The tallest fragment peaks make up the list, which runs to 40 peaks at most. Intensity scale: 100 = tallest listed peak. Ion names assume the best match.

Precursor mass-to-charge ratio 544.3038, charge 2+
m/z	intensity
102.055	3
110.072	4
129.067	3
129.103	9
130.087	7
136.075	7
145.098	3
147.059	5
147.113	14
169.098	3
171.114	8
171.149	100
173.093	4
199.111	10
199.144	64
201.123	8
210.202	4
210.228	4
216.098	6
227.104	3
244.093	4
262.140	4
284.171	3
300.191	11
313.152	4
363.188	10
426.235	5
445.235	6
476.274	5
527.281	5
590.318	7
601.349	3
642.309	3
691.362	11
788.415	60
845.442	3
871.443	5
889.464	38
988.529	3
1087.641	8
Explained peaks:
a(2)	171.149
b(2)	199.144
y(7)	788.415
y(8)	889.464
y(1)	147.113
y(6)	691.362
b(3)	300.191
y(3)	363.188
y(1)-H2O	129.103
int. VT	201.123
y(5)	590.318
y(1)-NH3	130.087
int. TN	216.098
y(8)^2	445.235
int. PTNL	426.235
int. PTNLT	527.281
y(4)	476.274
y(2)	262.140
int. PTN	313.152
int. PTNLTD	642.309
y(9)	988.529
Putative IDs:
#1 VVTPTNLTDK | 99%
Precursor error: +0.9 ppm; Intensity explained: 81%; Cleavages seen: 9 of 9; Protein match: Chaperone protein DnaJ (dnaJ, P17631); Position in protein: 332-341; Organism: Bacillus subtilis; Order taken from the database: none

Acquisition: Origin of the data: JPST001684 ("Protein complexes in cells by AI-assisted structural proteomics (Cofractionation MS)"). The sample comes from Bacillus subtilis subsp. subtilis str. 168. Conditions of this sample: strain: 168. Digestion: trypsin. MS used: Q Exactive.